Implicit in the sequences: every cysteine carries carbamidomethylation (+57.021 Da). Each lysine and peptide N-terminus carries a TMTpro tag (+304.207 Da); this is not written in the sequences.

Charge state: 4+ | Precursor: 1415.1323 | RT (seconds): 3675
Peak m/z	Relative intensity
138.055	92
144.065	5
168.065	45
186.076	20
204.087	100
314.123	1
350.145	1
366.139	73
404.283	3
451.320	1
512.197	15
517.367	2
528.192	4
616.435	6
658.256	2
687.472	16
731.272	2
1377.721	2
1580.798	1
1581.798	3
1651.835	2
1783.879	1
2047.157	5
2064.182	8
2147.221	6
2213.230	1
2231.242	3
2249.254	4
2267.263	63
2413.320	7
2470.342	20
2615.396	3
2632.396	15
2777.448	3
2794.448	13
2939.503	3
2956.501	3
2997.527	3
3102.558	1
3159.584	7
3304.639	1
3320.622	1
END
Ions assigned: y1 +K 451.320, y10 1377.721, b1 +V 404.283, b2 +L 517.367, b3 +V 616.435, b4 +A 687.472, HexNAc fragment oxonium 138.055, HexNAc fragment oxonium 144.065, HexNAc-2H2O oxonium 168.065, HexNAc-H2O oxonium 186.076, HexNAc oxonium 204.087, HexHexNAc oxonium 366.139, HexHexNAcFuc oxonium 512.197, Hex2HexNAc oxonium 528.192, Y0 2064.182, Y1 2267.263, Y1+Fuc 2413.320, Y2 2470.342, Y3 2632.396, Y4 2794.448, Y5 2956.501
Possible peptides:
  VLVAPPSEEANTTK, glycosylated (about 3592 Da of glycan, composition uncertain), taking the precursor as the M+1 isotope peak, 90%

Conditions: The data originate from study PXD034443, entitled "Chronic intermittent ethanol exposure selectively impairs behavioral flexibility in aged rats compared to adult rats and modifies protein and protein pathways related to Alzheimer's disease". The sample was obtained from Rattus norvegicus. The sample: material: hippocampus; time: young adult (8 weeks old at start); tmt mix: ethanol gavage and water gavage rats; fraction: 1. Proteins were digested with trypsin. The measurements were made on Q Exactive HF.